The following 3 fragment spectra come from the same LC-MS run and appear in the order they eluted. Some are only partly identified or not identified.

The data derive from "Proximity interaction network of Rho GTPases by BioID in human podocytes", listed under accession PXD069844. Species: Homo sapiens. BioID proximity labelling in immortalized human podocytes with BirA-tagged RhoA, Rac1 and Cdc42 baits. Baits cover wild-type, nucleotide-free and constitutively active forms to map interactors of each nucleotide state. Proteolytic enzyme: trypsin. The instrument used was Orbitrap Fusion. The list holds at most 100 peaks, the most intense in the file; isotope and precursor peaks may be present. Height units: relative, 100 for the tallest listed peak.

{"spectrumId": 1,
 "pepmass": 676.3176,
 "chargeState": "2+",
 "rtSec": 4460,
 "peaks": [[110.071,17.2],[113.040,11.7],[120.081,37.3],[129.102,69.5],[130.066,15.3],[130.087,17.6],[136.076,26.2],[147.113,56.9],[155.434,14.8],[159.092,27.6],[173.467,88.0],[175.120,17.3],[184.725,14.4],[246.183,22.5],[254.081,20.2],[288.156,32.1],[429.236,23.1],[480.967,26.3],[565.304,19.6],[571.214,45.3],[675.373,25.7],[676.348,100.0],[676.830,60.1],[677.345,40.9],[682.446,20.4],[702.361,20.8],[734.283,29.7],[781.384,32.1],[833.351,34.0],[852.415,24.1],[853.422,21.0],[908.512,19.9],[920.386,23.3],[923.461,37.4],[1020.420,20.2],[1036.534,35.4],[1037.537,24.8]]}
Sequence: (+27.99)-SSSSGHYVSWVK
Reliability: low, 55%
Next best: SSSS(+27.99)GHYVSWVK [very low, 10%]; S(+27.99)SSSGHYVSWVK [very low, 5%]; SS(+27.99)SSGHYVSWVK [very low, 5%]
The fragments leave the site open.
Peak identities (first sequence): 147.113 = y1, 246.183 = y2, 571.214 = b6, 734.283 = b7, 833.351 = b8, 920.386 = b9, 129.102 = y1-H2O, 130.087 = y1-NH3, 110.071 = Imm-H, 136.076 = Imm-Y, 159.092 = Imm-W

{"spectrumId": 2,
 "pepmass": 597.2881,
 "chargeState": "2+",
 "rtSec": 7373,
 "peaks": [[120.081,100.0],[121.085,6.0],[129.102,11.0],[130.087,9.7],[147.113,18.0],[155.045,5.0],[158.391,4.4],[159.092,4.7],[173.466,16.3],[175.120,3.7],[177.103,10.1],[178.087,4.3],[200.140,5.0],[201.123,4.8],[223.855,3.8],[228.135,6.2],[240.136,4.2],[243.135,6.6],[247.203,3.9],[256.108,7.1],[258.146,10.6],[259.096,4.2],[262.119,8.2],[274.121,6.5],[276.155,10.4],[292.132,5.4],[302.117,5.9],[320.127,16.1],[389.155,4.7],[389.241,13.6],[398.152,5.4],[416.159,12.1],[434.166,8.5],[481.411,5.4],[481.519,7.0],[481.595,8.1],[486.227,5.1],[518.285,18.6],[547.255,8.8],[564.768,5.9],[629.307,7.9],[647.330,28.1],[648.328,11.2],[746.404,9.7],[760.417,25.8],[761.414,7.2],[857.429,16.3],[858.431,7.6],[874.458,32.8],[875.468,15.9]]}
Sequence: (+27.99)-SGFNLEELEK
Reliability: high, 85%
Formula: C52H80N12O20
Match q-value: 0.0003
Peak identities: 147.113 = y1, 276.155 = y2, 389.241 = y3, 518.285 = y4, 647.330 = y5, 760.417 = y6, 874.458 = y7, 320.127 = b3, 434.166 = b4, 547.255 = b5, 129.102 = y1-H2O, 130.087 = y1-NH3, 258.146 = y2-H2O, 629.307 = y5-H2O, 857.429 = y7-NH3, 155.045 = b2-H2O, 302.117 = b3-H2O, 416.159 = b4-H2O, 292.132 = a3, 200.140 = internal NL-CO, 228.135 = internal NL, 243.135 = internal LE, 259.096 = internal EE, 262.119 = internal FN, 120.081 = Imm-F, 121.085 = Imm-F 13C, 648.328 = y5 13C, 761.414 = y6 13C, 858.431 = y7-NH3 13C, 875.468 = y7 13C

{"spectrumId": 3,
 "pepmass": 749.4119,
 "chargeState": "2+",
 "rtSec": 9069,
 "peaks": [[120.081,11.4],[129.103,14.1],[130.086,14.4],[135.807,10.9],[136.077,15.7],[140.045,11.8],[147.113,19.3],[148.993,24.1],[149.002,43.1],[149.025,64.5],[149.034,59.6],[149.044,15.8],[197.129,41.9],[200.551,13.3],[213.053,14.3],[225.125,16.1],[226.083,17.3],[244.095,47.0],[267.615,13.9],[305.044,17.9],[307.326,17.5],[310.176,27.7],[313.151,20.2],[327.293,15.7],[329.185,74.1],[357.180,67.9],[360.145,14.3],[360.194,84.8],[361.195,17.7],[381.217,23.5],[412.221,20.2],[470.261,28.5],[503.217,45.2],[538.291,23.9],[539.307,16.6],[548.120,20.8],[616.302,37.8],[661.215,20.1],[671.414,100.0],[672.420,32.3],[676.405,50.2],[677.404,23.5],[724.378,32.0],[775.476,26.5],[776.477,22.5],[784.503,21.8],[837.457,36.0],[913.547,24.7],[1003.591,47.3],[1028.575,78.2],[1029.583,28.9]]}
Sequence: (+27.99)-TNLLDELPQSVLK
Reliability: high, 85%
Formula: C66H112N16O23
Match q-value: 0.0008
Peak identities: 147.113 = y1, 671.414 = y6, 784.503 = y7, 913.547 = y8, 1028.575 = y9, 244.095 = b2, 357.180 = b3, 470.261 = b4, 129.103 = y1-H2O, 130.086 = y1-NH3, 226.083 = b2-H2O, 329.185 = a3, 313.151 = internal PQS, 412.221 = internal PQSV, 672.420 = y6 13C, 1029.583 = y9 13C